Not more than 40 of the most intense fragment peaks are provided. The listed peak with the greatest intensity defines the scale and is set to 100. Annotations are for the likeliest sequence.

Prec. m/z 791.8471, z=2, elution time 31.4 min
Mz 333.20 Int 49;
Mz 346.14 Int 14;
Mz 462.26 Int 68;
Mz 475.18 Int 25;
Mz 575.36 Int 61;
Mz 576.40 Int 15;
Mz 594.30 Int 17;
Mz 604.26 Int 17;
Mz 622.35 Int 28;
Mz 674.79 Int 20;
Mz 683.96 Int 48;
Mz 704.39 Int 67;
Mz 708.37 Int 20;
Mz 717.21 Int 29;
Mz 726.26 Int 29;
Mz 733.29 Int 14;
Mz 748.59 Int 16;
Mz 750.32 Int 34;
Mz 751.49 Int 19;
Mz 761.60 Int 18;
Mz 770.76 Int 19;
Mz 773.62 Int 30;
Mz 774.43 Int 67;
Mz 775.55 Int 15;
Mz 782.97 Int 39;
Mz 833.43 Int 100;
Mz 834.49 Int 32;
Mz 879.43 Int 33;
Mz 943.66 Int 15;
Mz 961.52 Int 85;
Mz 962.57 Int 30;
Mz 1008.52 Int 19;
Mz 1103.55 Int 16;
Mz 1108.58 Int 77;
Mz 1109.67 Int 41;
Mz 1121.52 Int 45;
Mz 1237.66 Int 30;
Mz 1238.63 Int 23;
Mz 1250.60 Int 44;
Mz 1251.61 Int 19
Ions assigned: [(333.20, "y3 +SAR"), (462.26, "y4 +E"), (575.36, "y5 +L"), (704.39, "y6 +Q[Deamidated]"), (833.43, "y7 +E"), (961.52, "y8 +Q"), (1108.58, "y9 +F"), (1237.66, "y10 +E"), (683.96, "y11^2 +Q[Deamidated]"), (748.59, "y12^2 +E"), (346.14, "b3 +SEQ[Deamidated]"), (475.18, "b4 +E"), (622.35, "b5 +F"), (750.32, "b6 +Q"), (879.43, "b7 +E"), (1008.52, "b8 +Q[Deamidated]"), (1121.52, "b9 +L"), (1250.60, "b10 +E"), (604.26, "b5-18"), (733.29, "b6-17"), (1103.55, "b9-18"), (594.30, "a5"), (782.97, "precursor-18^2"), (576.40, "y5 M+1"), (751.49, "b6 M+1"), (834.49, "y7 M+1"), (962.57, "y8 M+1"), (1109.67, "y9 M+1"), (1238.63, "y10 M+1"), (1251.61, "b10 M+1")]
What it could be:
1) SEQ[Deamidated]EFQEQ[Deamidated]LESAR (0.98)
Modifications: deamidation on Q3 and deamidation on Q8 | Chemical formula: C65H99N17O29 | Theoretical neutral mass: 1581.6795 Da | Error: +0.1 ppm | Explained intensity: 81% | Bond coverage: 10 of 12 | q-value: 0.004 | Taxon: Homo sapiens | Precursor neutral mass: 1581.680 Da | Order taken from the database: S11-R13

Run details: Biological source: Homo sapiens. Experimental condition: strain: HEK293T; material: cells; treatment: bait: MALAT1-targeting guide RNA; method: CARPID proximity labelling, LC-MS/MS. enzyme=trypsin. MS2 resolution: low (0.5 m/z tolerance).